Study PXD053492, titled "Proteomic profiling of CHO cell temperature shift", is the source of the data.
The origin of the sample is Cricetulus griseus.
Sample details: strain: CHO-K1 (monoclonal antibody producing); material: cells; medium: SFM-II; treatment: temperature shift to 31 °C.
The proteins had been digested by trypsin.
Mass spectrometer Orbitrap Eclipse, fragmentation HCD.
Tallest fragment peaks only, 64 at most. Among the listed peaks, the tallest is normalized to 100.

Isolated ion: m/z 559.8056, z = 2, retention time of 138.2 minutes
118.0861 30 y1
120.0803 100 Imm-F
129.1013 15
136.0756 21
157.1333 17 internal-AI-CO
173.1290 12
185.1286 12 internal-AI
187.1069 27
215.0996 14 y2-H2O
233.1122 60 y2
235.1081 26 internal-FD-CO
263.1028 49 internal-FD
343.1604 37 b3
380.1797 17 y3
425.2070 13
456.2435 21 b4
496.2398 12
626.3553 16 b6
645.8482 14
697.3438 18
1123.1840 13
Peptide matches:
* LDNLVAIFDV - 99%
PTMs: none; Elemental formula: C52H83N11O16; Calculated monoisotopic mass: 1117.6019 Da; Explained intensity: 73%; Backbone bonds with an ion: 6 of 9; Specificity: one end was not made by the enzyme; Residues the ladder does not order: L1-N3, V5-A6